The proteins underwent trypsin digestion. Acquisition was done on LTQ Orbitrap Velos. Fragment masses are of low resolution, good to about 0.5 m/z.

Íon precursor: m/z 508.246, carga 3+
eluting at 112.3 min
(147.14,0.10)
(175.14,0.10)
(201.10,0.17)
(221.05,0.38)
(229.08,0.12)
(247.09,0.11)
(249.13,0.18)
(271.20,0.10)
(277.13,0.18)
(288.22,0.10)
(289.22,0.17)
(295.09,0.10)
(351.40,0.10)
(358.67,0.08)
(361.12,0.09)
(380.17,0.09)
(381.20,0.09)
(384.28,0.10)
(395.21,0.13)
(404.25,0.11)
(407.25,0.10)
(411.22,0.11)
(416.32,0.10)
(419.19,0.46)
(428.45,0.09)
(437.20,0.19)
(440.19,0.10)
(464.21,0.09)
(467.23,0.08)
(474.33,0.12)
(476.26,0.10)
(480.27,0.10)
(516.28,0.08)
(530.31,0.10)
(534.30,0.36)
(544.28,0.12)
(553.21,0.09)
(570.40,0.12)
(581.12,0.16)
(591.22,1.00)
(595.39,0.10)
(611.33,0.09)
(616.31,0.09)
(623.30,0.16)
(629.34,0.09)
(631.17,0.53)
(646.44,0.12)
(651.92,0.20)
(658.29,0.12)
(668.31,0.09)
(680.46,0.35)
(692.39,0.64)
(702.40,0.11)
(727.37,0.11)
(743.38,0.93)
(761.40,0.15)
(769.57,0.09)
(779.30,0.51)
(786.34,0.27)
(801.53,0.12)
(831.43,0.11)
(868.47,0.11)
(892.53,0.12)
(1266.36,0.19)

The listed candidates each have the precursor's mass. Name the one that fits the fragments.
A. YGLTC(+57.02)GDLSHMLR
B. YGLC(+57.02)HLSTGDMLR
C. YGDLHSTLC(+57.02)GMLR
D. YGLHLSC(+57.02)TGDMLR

The answer is B. b and y ions with a match: 9 for A, 16 for B, 8 for C and 13 for D.

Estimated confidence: secure, 99%
Fragment annotation:
175.14,y1
221.05,b2
288.22,y2
407.25,b7-H2O^2+
416.32,b7^2+
419.19,y3
534.30,y4
553.21,b10^2+
591.22,y5
595.39,y10^2+
631.17,b5
651.92,y11^2+
680.46,y12^2+
692.39,y6
779.30,y7
831.43,b7
892.53,y8